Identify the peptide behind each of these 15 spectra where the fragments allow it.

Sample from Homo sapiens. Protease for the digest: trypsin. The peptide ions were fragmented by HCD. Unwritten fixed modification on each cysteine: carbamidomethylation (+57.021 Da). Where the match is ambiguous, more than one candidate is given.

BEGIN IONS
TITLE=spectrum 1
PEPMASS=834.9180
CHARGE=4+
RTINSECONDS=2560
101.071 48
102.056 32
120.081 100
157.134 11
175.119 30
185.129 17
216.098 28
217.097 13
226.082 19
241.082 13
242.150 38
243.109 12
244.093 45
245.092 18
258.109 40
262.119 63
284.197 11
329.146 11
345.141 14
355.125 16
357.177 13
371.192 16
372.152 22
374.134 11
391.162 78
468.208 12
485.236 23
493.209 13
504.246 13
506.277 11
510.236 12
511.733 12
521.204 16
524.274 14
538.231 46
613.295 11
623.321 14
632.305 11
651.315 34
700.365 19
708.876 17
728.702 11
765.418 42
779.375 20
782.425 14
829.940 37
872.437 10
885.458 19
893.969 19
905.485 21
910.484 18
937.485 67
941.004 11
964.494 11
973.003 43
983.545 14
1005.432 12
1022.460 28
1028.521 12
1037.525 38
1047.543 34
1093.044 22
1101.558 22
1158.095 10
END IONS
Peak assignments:
y1: 175.119
y4: 506.277
y6: 782.425
y7: 910.484
y8: 1047.543
y8++: 524.274
y11++: 708.876
y12++: 765.418
y13++: 829.940
y14++: 893.969
y15++: 937.485
y16++: 973.003
y17++: 1037.525
y18++: 1101.558
y19++: 1158.095
b2: 262.119
b3: 391.162
b4: 538.231
b5: 651.315
b6: 779.375
b8: 1022.460
y8-CH4SO: 983.545
y11-NH3++: 700.365
y14-NH3++: 885.458
y15-CH4SO++: 905.485
y16-CH4SO++: 941.004
y16-NH3++: 964.494
y17-H2O++: 1028.521
y18-NH3++: 1093.044
b2-NH3: 245.092
b3-NH3: 374.134
b4-NH3: 521.204
b8-NH3: 1005.432
a4: 510.236
a5: 623.321
AL-CO internal: 157.134
AL internal: 185.129
SQ internal: 216.098
NE-H2O internal: 226.082
IQ internal: 242.150
QN internal: 243.109
NE internal: 244.093
QE internal: 258.109
QEA internal: 329.146
SQE internal: 345.141
NEL internal: 357.177
ELQ internal: 371.192
QNE internal: 372.152
IQNE internal: 485.236
NEFI internal: 504.246
Imm-Q: 101.071
Imm-E: 102.056
Imm-F: 120.081
Ranked matches:
1) FNEFIQNELQEASQELQQIHQYIM[Oxidation]ALR (99%)
Monoisotopic mass: 3335.6245 Da
Protein: Apolipoprotein B-100 (APOB, P04114)

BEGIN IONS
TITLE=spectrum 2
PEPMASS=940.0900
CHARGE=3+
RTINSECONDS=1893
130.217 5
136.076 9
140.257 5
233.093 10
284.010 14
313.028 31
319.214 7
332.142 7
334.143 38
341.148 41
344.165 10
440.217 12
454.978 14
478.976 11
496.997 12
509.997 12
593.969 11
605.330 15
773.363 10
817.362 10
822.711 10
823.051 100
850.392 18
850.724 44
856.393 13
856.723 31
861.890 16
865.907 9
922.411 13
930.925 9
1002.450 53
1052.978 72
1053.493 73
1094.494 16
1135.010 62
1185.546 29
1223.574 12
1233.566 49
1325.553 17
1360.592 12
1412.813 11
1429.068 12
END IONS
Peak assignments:
y5: 605.330
y10: 1094.494
y14++: 773.363
y19++: 1002.450
y20++: 1052.978
y23++: 1233.566
y23+++: 822.711
y24+++: 856.393
b2-H2O: 233.093
b3-H2O: 334.143
Imm-Y: 136.076
y23+++ isotope: 823.051
y24+++ isotope: 856.723
Ranked matches:
1) YSTPTYTGGQSESHVQSASEDTVTER isolated at M+1 (60%)

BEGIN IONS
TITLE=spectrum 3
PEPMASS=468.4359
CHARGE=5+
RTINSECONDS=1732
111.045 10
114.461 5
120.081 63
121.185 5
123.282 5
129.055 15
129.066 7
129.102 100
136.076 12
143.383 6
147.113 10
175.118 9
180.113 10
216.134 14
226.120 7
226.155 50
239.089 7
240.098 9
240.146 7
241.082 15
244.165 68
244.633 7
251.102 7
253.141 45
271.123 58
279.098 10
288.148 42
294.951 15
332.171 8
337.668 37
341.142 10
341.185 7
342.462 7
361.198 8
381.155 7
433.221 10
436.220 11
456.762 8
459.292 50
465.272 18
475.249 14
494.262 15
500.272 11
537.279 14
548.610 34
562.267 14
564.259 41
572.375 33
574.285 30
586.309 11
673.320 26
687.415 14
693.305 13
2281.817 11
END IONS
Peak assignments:
y1: 147.113
y2: 244.165
y4: 459.292
y5: 572.375
y8++: 465.272
b2: 288.148
b4: 564.259
b5: 693.305
y1-H2O: 129.102
y2-H2O: 226.155
y8-NH3++: 456.762
b2-NH3: 271.123
RFE internal: 433.221
Imm-F: 120.081
Ranked matches:
1) MRFEEEQQSKDDKNLSKPK isolated at M+1 (90%)
Monoisotopic mass: 2336.1431 Da
Protein: IQ domain-containing protein H (IQCH, Q86VS3)

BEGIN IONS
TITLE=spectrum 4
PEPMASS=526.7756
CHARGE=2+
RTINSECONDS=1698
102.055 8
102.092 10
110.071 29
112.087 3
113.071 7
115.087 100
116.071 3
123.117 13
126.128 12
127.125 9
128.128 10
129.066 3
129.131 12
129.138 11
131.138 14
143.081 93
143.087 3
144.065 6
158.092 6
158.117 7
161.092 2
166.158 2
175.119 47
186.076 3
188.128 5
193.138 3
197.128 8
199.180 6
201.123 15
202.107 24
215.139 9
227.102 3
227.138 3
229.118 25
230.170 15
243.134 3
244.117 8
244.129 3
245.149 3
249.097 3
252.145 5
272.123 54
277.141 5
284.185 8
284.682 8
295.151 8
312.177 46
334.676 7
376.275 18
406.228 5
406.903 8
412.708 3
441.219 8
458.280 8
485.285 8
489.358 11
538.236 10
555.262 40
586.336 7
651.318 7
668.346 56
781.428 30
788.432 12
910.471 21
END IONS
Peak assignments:
y1: 175.119
y2: 312.177
y3: 441.219
y4: 555.262
y5: 668.346
y5++: 334.676
y6: 781.428
y7: 910.471
b1: 143.081
b2: 272.123
y1-NH3: 158.092
y2-NH3: 295.151
y4-NH3: 538.236
y5-NH3: 651.318
a1: 115.087
a2: 244.129
EI-CO internal: 215.139
EI internal: 243.134
Imm-E: 102.055
Imm-H: 110.071
Imm-R-NH3: 112.087
Ranked matches:
1) [Carbamyl]-VEILNEHR (99%)
Monoisotopic mass: 1051.5411 Da
Protein: Structural maintenance of chromosomes protein 4 (SMC4, Q9NTJ3)

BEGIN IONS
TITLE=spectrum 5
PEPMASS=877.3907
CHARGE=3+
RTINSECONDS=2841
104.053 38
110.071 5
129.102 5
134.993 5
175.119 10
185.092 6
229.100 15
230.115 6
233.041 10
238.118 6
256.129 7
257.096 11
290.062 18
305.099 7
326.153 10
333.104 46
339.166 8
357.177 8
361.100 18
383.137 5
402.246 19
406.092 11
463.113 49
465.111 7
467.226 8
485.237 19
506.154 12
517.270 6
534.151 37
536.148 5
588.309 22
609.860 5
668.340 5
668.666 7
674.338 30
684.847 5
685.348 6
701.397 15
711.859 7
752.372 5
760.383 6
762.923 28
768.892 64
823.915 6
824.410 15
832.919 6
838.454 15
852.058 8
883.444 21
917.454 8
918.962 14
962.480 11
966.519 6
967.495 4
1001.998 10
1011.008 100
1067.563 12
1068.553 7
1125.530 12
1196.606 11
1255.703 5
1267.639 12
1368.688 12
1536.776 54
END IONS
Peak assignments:
y1: 175.119
y3: 402.246
y4: 517.270
y5: 588.309
y6: 701.397
y7: 838.454
y8: 966.519
y9: 1067.563
y10: 1196.606
y11: 1267.639
y12: 1368.688
y12++: 684.847
y14: 1536.776
y14++: 768.892
y15++: 832.919
y16++: 883.444
y17++: 918.962
y18++: 962.480
y19++: 1011.008
y13-NH3++: 711.859
y14-NH3++: 760.383
y15-H2O++: 823.915
y15-NH3++: 824.410
y19-H2O++: 1001.998
PS internal: 185.092
TQ internal: 230.115
APS-H2O internal: 238.118
APS internal: 256.129
PSAT internal: 357.177
PSATQ internal: 485.237
Imm-M: 104.053
Imm-H: 110.071
y12++ isotope: 685.348
Ranked matches:
1) [Carbamyl]-MM[Oxidation]CGAPSATQPATAETQHIADQVR (60%)
2) [Carbamyl]-M[Oxidation]MCGAPSATQPATAETQHIADQVR (25%)
Protein: Cystatin-B (CSTB, P04080)

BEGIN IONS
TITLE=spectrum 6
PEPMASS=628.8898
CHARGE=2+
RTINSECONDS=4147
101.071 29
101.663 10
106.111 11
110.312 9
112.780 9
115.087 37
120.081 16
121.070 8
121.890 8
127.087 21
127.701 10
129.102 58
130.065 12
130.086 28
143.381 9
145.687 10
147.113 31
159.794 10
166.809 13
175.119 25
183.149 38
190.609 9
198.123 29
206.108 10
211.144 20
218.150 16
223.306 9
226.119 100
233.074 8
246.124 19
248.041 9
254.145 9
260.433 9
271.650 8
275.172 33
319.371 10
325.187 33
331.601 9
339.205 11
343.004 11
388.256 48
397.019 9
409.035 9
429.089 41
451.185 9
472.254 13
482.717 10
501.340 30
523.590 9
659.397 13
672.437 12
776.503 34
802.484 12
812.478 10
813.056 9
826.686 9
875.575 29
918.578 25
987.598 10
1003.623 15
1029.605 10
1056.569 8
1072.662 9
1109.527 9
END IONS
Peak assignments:
y1: 147.113
y2: 218.150
y3: 275.172
y4: 388.256
y5: 501.340
y7: 776.503
y8: 875.575
y9: 1003.623
y1-NH3: 130.086
a1: 129.102
PQV internal: 325.187
PQVF internal: 472.254
Imm-Q: 101.071
Imm-F: 120.081
Ranked matches:
1) [Carbamyl]-LPQVFKILGAK (85%)
2) LPQVFK[Carbamyl]ILGAK (15%)
Monoisotopic mass: 1255.7652 Da
Protein: Mannose-P-dolichol utilization defect 1 protein (MPDU1, O75352)

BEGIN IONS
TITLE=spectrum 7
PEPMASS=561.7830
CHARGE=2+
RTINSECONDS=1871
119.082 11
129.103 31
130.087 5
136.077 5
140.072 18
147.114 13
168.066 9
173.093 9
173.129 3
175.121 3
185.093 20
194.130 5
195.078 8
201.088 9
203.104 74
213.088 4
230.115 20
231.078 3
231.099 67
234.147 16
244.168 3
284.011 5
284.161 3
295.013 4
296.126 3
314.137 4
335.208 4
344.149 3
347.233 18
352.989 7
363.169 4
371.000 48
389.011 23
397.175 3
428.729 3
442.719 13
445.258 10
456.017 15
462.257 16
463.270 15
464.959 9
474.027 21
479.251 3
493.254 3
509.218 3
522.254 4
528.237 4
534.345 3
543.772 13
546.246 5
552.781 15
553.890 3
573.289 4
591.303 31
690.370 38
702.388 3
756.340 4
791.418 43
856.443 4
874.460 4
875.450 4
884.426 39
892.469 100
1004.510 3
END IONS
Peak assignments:
y1: 147.114
y2: 234.147
y3: 347.233
y4: 462.257
y5: 591.303
y6: 690.370
y7: 791.418
y8: 892.469
b2: 231.099
y1-H2O: 129.103
y1-NH3: 130.087
y5-H2O: 573.289
y8-H2O: 874.460
y8-NH3: 875.450
b2-H2O: 213.088
b3-H2O: 314.137
a2: 203.104
p-H2O++: 552.781
VED internal: 344.149
Ranked matches:
1) TQ[Deamidated]TTVEDLSK (99%)
Monoisotopic mass: 1121.5452 Da
Protein: Glycerol kinase 2 (GK2, Q14410)

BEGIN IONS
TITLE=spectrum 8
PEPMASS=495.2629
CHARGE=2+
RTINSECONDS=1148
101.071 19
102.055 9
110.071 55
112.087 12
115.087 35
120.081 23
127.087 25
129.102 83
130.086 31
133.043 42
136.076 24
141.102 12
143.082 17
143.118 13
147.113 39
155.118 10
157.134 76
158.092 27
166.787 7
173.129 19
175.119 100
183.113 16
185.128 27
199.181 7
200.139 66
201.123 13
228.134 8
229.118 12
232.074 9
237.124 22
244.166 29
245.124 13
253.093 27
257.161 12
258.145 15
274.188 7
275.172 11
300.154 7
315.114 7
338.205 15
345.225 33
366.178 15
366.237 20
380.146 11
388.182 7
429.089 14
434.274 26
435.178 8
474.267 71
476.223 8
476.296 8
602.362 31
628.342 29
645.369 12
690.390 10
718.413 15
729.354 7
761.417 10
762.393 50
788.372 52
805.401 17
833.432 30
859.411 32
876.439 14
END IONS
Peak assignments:
y1: 175.119
y2: 274.188
y3: 345.225
y4: 474.267
y5: 602.362
y6: 762.393
y7: 833.432
b2: 228.134
y1-NH3: 158.092
y2-NH3: 257.161
a1: 129.102
a2: 200.139
EAV internal: 300.154
Imm-E: 102.055
Imm-R-NH3: 112.087
Imm-C(cam): 133.043
Ranked matches:
1) [Carbamyl]-LACKEAVR (98%)
Monoisotopic mass: 988.5124 Da
Protein: T-complex protein 1 subunit alpha (TCP1, P17987)

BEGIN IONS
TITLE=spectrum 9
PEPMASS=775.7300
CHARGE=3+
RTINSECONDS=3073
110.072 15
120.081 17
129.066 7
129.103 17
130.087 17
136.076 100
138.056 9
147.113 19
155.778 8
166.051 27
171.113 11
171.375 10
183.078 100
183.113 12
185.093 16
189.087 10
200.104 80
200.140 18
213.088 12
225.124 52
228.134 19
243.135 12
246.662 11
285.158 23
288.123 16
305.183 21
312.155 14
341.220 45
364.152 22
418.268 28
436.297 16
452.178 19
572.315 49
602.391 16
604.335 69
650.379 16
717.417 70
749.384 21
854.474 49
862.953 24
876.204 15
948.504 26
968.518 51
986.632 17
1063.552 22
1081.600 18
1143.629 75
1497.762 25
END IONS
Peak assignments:
y1: 147.113
y3: 305.183
y4: 418.268
y6: 604.335
y7: 717.417
y8: 854.474
y9: 968.518
y10: 1081.600
y14: 1497.762
y14++: 749.384
y16++: 862.953
b2: 200.104
y1-H2O: 129.103
y1-NH3: 130.087
b2-NH3: 183.078
GI internal: 171.113
IN-CO internal: 200.140
EI-H2O internal: 225.124
IN internal: 228.134
EI internal: 243.135
GIN internal: 285.158
TEG internal: 288.123
INI internal: 341.220
Imm-H: 110.072
Ranked matches:
1) AQTEGINISEEALNHLGEIGTK isolated at M+1 (75%)
2) AQTEGIN[Deamidated]ISEEALNHLGEIGTK (15%)
Protein: RuvB-like 1 (RUVBL1, Q9Y265)

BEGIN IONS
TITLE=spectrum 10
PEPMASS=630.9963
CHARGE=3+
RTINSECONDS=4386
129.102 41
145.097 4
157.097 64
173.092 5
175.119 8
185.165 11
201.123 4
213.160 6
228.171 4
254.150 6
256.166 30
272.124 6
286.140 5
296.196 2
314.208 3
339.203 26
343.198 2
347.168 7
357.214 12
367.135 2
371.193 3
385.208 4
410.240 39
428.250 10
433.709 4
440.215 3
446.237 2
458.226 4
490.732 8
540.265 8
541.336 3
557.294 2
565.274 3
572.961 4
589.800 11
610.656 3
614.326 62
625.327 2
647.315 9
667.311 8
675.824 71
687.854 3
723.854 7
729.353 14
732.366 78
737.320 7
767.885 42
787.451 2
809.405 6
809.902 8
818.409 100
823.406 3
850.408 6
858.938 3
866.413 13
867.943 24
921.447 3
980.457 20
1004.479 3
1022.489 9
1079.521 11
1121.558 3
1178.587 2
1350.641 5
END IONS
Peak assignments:
y1: 175.119
y3: 347.168
y4: 446.237
y6: 614.326
y7: 729.353
y8: 866.413
y8++: 433.709
y9: 980.457
y9++: 490.732
y10: 1079.521
y10++: 540.265
y11: 1178.587
y11++: 589.800
y12++: 647.315
y13: 1350.641
y13++: 675.824
y14++: 732.366
y15++: 767.885
y16++: 818.409
y17++: 867.943
b1: 157.097
b2: 256.166
b3: 357.214
b4: 428.250
b5: 541.336
b13++: 687.854
b17++: 858.938
y13-NH3++: 667.311
y14-NH3++: 723.854
y16-H2O++: 809.405
y16-NH3++: 809.902
b3-H2O: 339.203
b4-H2O: 410.240
a1: 129.102
a2: 228.171
TA-CO internal: 145.097
TA internal: 173.092
VT internal: 201.123
GDV internal: 272.124
IGD internal: 286.140
TAIG internal: 343.198
NHD internal: 367.135
GDVV internal: 371.193
IGDV internal: 385.208
PAVGD internal: 440.215
Ranked matches:
1) [Carbamyl]-LVTAIGDVVNHDPAVGDR (99%)
Monoisotopic mass: 1889.9595 Da
Protein: Glycogen phosphorylase, muscle form (PYGM, P11217)

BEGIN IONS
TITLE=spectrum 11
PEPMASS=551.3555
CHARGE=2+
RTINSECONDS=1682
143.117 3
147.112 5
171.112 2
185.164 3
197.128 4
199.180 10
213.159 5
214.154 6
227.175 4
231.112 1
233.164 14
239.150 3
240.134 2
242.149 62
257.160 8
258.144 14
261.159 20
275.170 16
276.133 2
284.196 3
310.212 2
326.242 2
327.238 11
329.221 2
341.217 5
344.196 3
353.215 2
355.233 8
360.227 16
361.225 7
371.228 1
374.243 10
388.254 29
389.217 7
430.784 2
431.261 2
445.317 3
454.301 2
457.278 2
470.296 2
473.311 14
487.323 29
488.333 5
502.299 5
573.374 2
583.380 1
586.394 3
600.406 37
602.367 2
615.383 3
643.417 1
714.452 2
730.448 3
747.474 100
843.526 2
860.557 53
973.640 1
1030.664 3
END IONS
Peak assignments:
y1: 147.112
y2: 275.170
y3: 388.254
y4: 487.323
y5: 600.406
y6: 747.474
y6++: 374.243
y7: 860.557
y7++: 430.784
y8: 973.640
y9: 1030.664
b3: 242.149
b4: 355.233
b5: 502.299
b6: 615.383
b7: 714.452
y2-H2O: 257.160
y2-NH3: 258.144
y3-NH3: 371.228
y4-NH3: 470.296
y5-NH3: 583.380
y6-NH3: 730.448
y7-NH3: 843.526
a3: 214.154
a4: 327.238
GI-CO internal: 143.117
GI internal: 171.112
IV-CO internal: 185.164
II-CO internal: 199.180
IV internal: 213.159
II internal: 227.175
IF-CO internal: 233.164
IF internal: 261.159
GII internal: 284.196
IVL internal: 326.242
VLQ internal: 341.217
FIV internal: 360.227
GIIF internal: 431.261
IVLQ internal: 454.301
IFIV internal: 473.311
Ranked matches:
1) AGIIFIVLQK (99%)
Monoisotopic mass: 1100.6958 Da
Protein: Toll-like receptor 4 (TLR4, O00206)

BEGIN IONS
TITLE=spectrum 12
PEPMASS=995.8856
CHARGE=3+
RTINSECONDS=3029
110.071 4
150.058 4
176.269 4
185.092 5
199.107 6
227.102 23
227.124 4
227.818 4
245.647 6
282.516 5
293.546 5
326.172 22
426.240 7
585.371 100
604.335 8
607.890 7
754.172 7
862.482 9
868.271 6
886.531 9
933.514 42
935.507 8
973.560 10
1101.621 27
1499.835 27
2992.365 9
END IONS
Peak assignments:
y5: 585.371
y8: 886.531
y9: 973.560
y10: 1101.621
y14: 1499.835
b8: 862.482
b9: 933.514
PS internal: 185.092
PT internal: 199.107
PE internal: 227.102
PEV internal: 326.172
Imm-H: 110.071
Ranked matches:
1) VLHALQEAAPEVVQPTTVQSSTIPSLLR isolated at M+1 (90%)
Monoisotopic mass: 2983.6342 Da
Protein: Probable ATP-dependent RNA helicase DDX28 (DDX28, Q9NUL7)

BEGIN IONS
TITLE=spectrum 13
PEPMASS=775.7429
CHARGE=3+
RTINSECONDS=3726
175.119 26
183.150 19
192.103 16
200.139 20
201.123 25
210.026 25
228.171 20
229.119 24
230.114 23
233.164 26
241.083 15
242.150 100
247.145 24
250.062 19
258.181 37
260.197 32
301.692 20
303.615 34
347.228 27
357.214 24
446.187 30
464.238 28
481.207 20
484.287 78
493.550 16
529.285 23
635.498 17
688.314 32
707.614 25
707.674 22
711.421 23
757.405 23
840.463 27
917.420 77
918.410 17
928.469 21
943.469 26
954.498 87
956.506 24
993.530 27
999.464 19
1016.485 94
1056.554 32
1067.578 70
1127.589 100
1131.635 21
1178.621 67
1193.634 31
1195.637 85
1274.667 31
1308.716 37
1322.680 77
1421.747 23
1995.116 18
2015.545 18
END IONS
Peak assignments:
y2: 260.197
y3: 347.228
y4: 484.287
y6: 711.421
y7: 840.463
y8: 954.498
y9: 1067.578
y10: 1195.637
y11: 1308.716
b4: 446.187
b6: 688.314
b8: 917.420
b9: 1016.485
y10-NH3: 1178.621
b9-NH3: 999.464
SL internal: 201.123
DL internal: 229.119
TQ internal: 230.114
IQ internal: 242.150
KDL internal: 357.214
Ranked matches:
1) SDKDLETQVIQLNEQVHSLK isolated at M+1 (90%)
Monoisotopic mass: 2323.2020 Da
Protein: Microtubule-associated protein RP/EB family member 2 (MAPRE2, Q15555)

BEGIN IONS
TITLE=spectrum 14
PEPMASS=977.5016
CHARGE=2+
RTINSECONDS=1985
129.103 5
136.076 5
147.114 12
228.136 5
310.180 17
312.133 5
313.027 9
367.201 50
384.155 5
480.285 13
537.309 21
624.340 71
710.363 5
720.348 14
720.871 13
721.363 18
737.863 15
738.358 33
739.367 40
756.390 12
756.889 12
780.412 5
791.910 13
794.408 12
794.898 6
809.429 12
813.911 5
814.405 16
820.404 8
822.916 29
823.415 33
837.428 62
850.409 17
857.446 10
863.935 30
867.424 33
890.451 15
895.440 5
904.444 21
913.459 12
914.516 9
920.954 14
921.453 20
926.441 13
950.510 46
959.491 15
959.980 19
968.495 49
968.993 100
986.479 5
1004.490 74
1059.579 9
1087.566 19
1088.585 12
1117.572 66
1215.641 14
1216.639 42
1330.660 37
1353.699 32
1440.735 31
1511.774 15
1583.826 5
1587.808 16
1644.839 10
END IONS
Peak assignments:
y1: 147.114
y2: 310.180
y3: 367.201
y4: 480.285
y5: 537.309
y6: 624.340
y7: 739.367
y8: 867.424
y9: 1004.490
y10: 1117.572
y11: 1216.639
y12: 1353.699
y13: 1440.735
y13++: 720.871
y14: 1511.774
y14++: 756.390
y15++: 791.910
y17++: 863.935
y18++: 920.954
b2: 228.136
b8: 738.358
b9: 837.428
b10: 950.510
b11: 1087.566
b12: 1215.641
b13: 1330.660
b15++: 737.863
b16: 1587.808
b16++: 794.408
b17: 1644.839
b17++: 822.916
b18++: 904.444
y1-H2O: 129.103
y7-H2O: 721.363
y8-NH3: 850.409
y9-H2O: 986.479
b8-H2O: 720.348
b9-NH3: 820.404
b17-H2O++: 813.911
b17-NH3++: 814.405
b18-H2O++: 895.440
a8: 710.363
a9: 809.429
a11: 1059.579
p-H2O++: 968.495
p-NH3++: 968.993
Imm-Y: 136.076
y14++ isotope: 756.889
b17++ isotope: 823.415
y18++ isotope: 921.453
Ranked matches:
1) LNGSAASHVLHQDSGLGYK (99%)
Monoisotopic mass: 1952.9704 Da
Protein: Terminal nucleotidyltransferase 5A (TENT5A, Q96IP4)

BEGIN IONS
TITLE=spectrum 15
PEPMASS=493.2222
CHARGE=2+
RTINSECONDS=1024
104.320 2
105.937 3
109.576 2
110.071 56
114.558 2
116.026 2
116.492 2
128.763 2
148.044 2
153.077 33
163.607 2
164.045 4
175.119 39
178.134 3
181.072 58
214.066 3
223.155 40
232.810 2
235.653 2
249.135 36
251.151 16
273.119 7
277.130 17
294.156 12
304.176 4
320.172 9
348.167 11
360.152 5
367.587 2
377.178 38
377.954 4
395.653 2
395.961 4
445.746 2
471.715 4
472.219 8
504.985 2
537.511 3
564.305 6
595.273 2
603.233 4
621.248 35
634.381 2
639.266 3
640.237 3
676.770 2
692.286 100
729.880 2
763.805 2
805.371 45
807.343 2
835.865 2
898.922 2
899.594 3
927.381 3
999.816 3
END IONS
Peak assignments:
y1: 175.119
y3: 377.178
y5: 621.248
y6: 692.286
y7: 805.371
b1: 181.072
b2: 294.156
y2-NH3: 273.119
y3-NH3: 360.152
y5-H2O: 603.233
a1: 153.077
Imm-H: 110.071
Ranked matches:
1) [Carbamyl]-HIAEDSDR (99%)
Monoisotopic mass: 984.4261 Da
Protein: Tropomyosin beta chain (TPM2, P07951)